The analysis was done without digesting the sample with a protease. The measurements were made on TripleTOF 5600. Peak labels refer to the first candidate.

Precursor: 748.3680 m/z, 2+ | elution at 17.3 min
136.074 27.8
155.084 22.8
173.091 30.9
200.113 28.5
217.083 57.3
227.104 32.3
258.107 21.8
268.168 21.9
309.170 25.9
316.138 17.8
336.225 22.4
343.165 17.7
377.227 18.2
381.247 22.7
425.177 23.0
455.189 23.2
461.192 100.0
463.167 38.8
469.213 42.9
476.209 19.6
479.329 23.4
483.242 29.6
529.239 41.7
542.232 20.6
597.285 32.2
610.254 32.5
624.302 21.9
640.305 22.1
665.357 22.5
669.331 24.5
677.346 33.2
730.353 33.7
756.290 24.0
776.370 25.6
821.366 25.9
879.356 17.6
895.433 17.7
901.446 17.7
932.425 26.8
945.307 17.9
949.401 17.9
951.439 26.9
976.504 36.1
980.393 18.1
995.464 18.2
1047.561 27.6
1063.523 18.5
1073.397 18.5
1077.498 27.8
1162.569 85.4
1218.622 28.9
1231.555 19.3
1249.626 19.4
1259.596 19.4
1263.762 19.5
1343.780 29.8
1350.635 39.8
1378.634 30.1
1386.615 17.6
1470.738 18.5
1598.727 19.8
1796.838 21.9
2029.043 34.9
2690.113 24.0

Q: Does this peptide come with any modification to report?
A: The answer is no.

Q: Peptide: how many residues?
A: 14 residues long.

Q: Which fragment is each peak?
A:
155.084,b2
268.168,b3
316.138,y3-H2O
381.247,b4
976.504,b9
1047.561,b10
1162.569,b11
1231.555,b12-H2O
1249.626,b12
1378.634,b13

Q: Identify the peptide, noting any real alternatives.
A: GPIIIHTDEADSEV [99%]

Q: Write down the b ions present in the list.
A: b2, b3, b4, b9, b10, b11, b12 and b13.